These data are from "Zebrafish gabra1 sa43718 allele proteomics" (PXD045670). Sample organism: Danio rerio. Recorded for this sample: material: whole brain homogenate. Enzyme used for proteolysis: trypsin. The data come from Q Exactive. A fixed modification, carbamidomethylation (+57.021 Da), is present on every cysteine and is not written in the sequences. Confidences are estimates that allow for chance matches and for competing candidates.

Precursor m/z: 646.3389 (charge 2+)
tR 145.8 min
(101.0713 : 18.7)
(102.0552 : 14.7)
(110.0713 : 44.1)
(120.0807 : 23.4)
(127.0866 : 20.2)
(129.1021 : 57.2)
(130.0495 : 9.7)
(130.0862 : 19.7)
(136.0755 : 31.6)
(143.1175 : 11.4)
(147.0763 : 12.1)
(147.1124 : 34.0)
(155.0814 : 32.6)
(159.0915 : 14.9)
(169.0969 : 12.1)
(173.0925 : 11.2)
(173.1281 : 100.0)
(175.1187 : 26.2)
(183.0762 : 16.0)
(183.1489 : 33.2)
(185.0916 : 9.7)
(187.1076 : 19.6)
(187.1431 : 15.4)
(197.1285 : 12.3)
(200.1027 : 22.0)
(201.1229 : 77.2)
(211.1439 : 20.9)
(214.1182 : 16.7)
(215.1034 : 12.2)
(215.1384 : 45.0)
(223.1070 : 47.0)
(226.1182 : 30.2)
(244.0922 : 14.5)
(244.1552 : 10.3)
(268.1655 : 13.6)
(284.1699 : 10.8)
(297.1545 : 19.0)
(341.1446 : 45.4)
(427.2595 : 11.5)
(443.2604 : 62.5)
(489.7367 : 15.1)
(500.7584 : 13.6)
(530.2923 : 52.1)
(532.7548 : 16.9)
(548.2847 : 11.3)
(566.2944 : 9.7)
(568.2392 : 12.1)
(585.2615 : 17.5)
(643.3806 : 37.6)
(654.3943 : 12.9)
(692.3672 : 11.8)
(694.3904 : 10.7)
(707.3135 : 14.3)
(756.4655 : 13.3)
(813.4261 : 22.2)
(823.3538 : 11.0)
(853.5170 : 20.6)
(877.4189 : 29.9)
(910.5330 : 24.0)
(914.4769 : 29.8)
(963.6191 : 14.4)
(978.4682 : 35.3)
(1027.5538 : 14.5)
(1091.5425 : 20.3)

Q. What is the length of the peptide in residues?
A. It contains 11 residues.

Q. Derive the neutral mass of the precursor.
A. Evaluating 2 × (m/z − 1.00728) gives 1290.663 Da.

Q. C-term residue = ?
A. K = lysine.

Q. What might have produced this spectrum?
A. SIITGIEM(+15.99)FHK, secure, 99%

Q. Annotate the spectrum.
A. 102.06: imm(E); 110.07: imm(H); 120.08: imm(F); 129.10: y1-H2O; 130.09: y1-NH3; 147.11: y1; 173.13: a2; 201.12: b2; 284.17: y2; 489.74: y8²⁺; 707.31: y5; 813.43: y7-CH4SO; 877.42: y7; 978.47: y8; 1027.55: y9-CH4SO; 1091.54: y9
Probably mixed in: VNAGDQPGADVGPLISPQAK (3+, m/z 645.34): 214.12: b2; 443.26: y4; 530.29: y5; 585.26: b6; 910.53: y9